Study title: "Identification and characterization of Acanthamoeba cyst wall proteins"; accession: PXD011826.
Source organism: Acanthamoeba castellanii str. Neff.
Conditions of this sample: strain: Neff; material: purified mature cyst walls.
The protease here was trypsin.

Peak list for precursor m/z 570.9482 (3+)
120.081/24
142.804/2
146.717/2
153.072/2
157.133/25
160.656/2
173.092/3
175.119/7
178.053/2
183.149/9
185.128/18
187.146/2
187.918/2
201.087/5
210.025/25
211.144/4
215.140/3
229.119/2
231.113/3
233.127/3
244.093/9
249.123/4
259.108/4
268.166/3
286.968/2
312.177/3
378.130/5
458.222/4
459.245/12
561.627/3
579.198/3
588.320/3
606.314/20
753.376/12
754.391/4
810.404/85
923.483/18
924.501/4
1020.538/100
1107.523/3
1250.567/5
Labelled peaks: 120.081 -> imm. F, 157.133 -> a2, 173.092 -> int(AE-CO), 175.119 -> y1, 183.149 -> int(PL-CO), 185.128 -> b2, 201.087 -> int(AE), 211.144 -> int(PL), 268.166 -> int(PLG), 312.177 -> y2, 378.130 -> int(FDD), 459.245 -> y3, 606.314 -> y4, 753.376 -> y5, 810.404 -> y6, 923.483 -> y7, 1020.538 -> y8
Proposed sequence: IAEFDDPLGFFFHR
Confidence in the match: 0.99
Formula: C83H111N19O21
Matched intensity: 78%
Measured neutral mass: 1709.823 Da
Residues whose order the peaks leave open: I1-A2, E3-D6